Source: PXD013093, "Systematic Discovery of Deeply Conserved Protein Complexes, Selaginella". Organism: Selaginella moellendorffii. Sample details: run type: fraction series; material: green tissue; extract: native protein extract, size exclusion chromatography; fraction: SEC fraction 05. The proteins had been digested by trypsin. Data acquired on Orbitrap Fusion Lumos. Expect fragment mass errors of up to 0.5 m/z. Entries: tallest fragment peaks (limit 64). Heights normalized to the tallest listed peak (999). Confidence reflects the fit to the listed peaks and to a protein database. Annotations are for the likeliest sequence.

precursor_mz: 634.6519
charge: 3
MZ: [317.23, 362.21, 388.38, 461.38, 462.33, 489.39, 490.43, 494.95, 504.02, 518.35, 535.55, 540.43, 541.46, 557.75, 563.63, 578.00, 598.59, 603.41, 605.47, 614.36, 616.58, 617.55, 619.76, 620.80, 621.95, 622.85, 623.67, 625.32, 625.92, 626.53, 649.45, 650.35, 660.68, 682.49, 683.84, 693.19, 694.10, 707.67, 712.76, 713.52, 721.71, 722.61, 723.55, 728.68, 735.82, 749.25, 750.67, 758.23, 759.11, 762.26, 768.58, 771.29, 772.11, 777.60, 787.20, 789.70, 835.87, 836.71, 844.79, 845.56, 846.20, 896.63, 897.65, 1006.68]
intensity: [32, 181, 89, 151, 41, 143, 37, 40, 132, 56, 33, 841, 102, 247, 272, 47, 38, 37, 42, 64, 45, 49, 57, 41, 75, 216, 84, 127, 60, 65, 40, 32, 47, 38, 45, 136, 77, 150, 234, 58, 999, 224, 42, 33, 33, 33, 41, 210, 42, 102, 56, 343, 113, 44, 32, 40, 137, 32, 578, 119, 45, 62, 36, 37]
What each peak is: 388.38 [y4], 489.39 [y5 +T], 1006.68 [y10], 504.02 [y10(2+)], 649.45 [y12(2+) +YK], 693.19 [y13(2+) +S], 721.71 [y14(2+) +G], 771.29 [y15(2+) +V], 844.79 [y16(2+) +F], 563.63 [y16(3+)], 362.21 [b3 +DVF], 461.38 [b4 +V], 518.35 [b5 +G], 605.47 [b6 +S], 768.58 [b7 +Y], 896.63 [b8 +K], 540.43 [b10(2+) +PS], 598.59 [b11(2+) +D], 707.67 [b13(2+) +AF], 758.23 [b14(2+) +T], 462.33 [b4+i], 490.43 [y5+i], 897.65 [b8+i]
Peptide: DVFVGSYKPSDAFTGGVR (prob. 0.99)
Modified residues: none
Precursor error: +1.0 ppm
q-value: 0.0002